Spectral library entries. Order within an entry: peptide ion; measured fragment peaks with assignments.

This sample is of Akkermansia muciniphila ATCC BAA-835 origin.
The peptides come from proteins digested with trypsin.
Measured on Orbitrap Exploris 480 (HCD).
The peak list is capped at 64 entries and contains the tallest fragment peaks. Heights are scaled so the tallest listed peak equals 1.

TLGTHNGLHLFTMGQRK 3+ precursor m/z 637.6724
102.055 0.092
110.071 0.401 immonium H
120.081 0.528 immonium F
129.102 0.193 y1-H2O
136.076 0.457
175.119 0.081
187.144 1.000 a2
215.139 0.200 b2
349.186 0.104
387.193 0.102
415.718 0.097
416.725 0.118
430.717 0.130
452.244 0.215
453.712 0.090
466.241 0.466 b9++
473.766 0.086
488.296 0.154 y4
513.607 0.088
522.783 0.163 b10++
527.246 0.129
533.305 0.163
559.299 0.081 y9++
566.294 0.221 y15+++
568.320 0.111
579.807 0.541
594.974 0.075
603.991 0.112 y16+++
608.781 0.089
610.444 0.081
619.333 0.203 y5
631.666 0.194 p-H2O+++
632.314 0.140
644.346 0.086
662.347 0.236
669.372 0.075
697.363 0.686
701.374 0.189 y12++
717.346 0.077
720.382 0.449 y6
739.354 0.086
769.906 0.265 y13++
773.385 0.099
778.347 0.087
784.893 0.127
791.389 0.311
794.417 0.221 b8
820.433 0.097 y14++
830.427 0.075
831.408 0.089
832.418 0.163
839.939 0.162 y15-H2O++
840.431 0.212 y15-NH3++
848.940 0.895 y15++
860.426 0.528
867.452 0.690 y7
888.407 0.098
906.417 0.646
931.477 0.109 b9
980.534 0.286 y8
1007.494 0.084
1053.485 0.255
1117.593 0.118 y9
1122.526 0.144
Confidence in the match: 99%

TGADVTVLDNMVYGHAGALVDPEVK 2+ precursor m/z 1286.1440
129.102 0.025 y1-H2O
142.967 0.032
147.113 0.026 y1
227.103 0.060 internal-PE
246.181 0.144 y2
326.171 0.075 internal-PEV
345.140 0.156 b4
416.214 0.082 a5
426.199 0.048 b5-H2O
428.174 0.026
444.209 0.115 b5
472.277 1.000 y4
509.235 0.046
527.245 0.164 b6-H2O
545.257 0.097 b6
587.303 0.178 y5
608.304 0.033
626.313 0.147 b7-H2O
644.323 0.100 b7
664.338 0.034
686.372 0.064 y6
721.365 0.053
739.396 0.043 b8-H2O
757.410 0.049 b8
799.453 0.064 y7
872.436 0.056 b9
884.427 0.086
927.515 0.107 y9
969.453 0.027 b10-NH3
983.493 0.037
986.476 0.035 b10
998.550 0.109 y10
1014.516 0.035
1064.554 0.035
1065.044 0.056
1065.527 0.035
1099.509 0.025 b11-H2O
1114.562 0.065
1117.519 0.081 b11
1135.613 0.072 y11
1192.631 0.143 y12
1209.598 0.025
1217.584 0.028
1228.583 0.056
1277.159 0.040
1277.645 0.112
1278.622 0.036
1280.284 0.059
1280.630 0.081
1280.967 0.043
1343.607 0.054
1355.696 0.172 y13
1454.766 0.082 y14
1456.708 0.056
1457.684 0.038
1574.725 0.027
1585.807 0.025 y15
1586.818 0.028 y15 isotope
1644.761 0.030 b16
1699.863 0.049
1814.889 0.050 y17
1927.956 0.052 y18
2100.034 0.064
2101.018 0.096
Confidence in the match: 99%

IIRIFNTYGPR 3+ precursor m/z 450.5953
112.087 0.030 immonium R-NH3
120.081 0.209 immonium F
129.102 0.048
136.076 0.432 immonium Y
136.589 0.041 y2++
147.076 0.044
175.119 0.211 y1
199.180 0.194 a2
227.175 0.039 b2
233.165 0.037
237.123 0.070
246.632 0.036 y4++
253.167 0.042
255.145 0.092 y2-NH3
272.172 0.193 y2
308.221 0.177
312.166 0.115 y3-NH3
329.193 1.000 y3
366.248 0.033 b3-NH3
383.277 0.126 b3
407.256 0.055
420.759 0.031 b7-H2O++
430.203 0.037
444.591 0.031 p-H2O+++
445.590 0.049
468.367 0.043 a4
475.229 0.052 y4-NH3
488.294 0.036
488.786 0.078
492.257 0.673 y4
496.360 0.113 b4
518.238 0.033
531.297 0.061 b9-NH3++
553.299 0.088 y9-H2O++
553.793 0.206 y9-NH3++
562.304 0.340 y9++
575.287 0.033
577.334 0.029
588.322 0.048
593.304 0.261 y5
601.323 0.036
609.841 0.220 y10-H2O++
610.335 0.405 y10-NH3++
615.434 0.060 a5
618.847 0.497 y10++
643.430 0.229 b5
644.398 0.117
645.387 0.036
660.454 0.064
684.423 0.037
689.333 0.050 y6-H2O
690.329 0.056
707.348 0.105 y6
727.424 0.029
729.478 0.036 a6
757.472 0.403 b6
797.502 0.097
814.501 0.063
815.493 0.029
830.527 0.105 a7
840.505 0.091 b7-H2O
854.412 0.034 y7
858.523 0.158 b7
967.499 0.030 y8
Confidence in the match: 99%